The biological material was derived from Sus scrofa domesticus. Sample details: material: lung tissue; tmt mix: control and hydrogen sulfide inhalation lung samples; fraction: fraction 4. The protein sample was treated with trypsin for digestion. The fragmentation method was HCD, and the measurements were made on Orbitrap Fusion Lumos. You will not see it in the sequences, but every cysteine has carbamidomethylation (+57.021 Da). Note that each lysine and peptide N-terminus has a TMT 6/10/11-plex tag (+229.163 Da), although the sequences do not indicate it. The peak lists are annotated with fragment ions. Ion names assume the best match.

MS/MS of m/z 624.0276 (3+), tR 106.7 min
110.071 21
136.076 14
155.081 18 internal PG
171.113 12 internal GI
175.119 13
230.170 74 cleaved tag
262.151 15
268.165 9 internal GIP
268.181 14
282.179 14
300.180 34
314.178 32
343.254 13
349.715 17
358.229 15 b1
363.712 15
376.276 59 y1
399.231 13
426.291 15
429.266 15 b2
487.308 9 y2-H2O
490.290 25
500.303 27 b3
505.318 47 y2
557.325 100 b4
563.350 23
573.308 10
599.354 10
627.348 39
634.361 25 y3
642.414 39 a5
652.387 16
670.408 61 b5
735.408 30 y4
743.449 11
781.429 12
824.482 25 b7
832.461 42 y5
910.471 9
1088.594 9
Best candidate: QAAGIPGITPTEEK
Match probability: 0.99
Mods: only the fixed ones
Chemical formula: C77[13C]8H142N18[15N]2O26
Calculated mass: 1869.0613 Da
Cleavages seen: 11 of 13
Precursor neutral mass: 1869.061 Da
Probable co-eluting peptide: LM[Oxidation]HVAYEEFEK/3 at m/z 624.00, with 490.290 (b2), 627.348 (b3), 652.387 (y3), 781.429 (y4), 910.471 (y5)